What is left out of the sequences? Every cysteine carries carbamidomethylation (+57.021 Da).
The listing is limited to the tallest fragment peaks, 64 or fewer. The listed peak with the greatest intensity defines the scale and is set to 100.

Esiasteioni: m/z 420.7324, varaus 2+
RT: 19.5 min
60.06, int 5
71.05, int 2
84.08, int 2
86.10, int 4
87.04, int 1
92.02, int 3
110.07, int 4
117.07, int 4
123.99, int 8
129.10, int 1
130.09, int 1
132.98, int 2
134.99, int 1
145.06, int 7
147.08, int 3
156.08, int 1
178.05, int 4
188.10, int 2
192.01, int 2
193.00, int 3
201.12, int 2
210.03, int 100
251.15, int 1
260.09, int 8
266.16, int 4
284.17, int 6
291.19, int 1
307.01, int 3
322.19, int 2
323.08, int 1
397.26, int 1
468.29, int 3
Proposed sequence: SGDLAIHK
Reliability: 0.99
Runners-up: none in contention
Modifications: none
Elemental formula: C36H61N11O12
Monoisotopic mass: 839.4501 Da
Share of listed intensity explained: 25%
Cleavages seen: 5 of 7
Protein's organism: Streptococcus pneumoniae
Neutral mass: 839.450 Da
Residues the ladder does not order: S1-G2, H7-K8
Fragment annotation: Imm-K-NH3 84.08, Imm-L/I 86.10, Imm-H 110.07, a2 117.07, y1-H2O 129.10, y1-NH3 130.09, b2 145.06, b3 260.09, y2-H2O 266.16, y2 284.17, y5^2 291.19, int AIH 322.19, y3 397.26, y4 468.29

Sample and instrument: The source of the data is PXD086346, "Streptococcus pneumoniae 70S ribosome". Sample source (organism): Streptococcus pneumoniae TIGR4. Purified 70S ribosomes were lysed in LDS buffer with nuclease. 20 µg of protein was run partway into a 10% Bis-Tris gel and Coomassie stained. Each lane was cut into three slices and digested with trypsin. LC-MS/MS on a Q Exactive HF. Sample details: strain: TIGR4; material: purified 70S ribosome; extract: in-gel trypsin digest, three gel slices. enzyme=trypsin. The instrument was Q Exactive HF.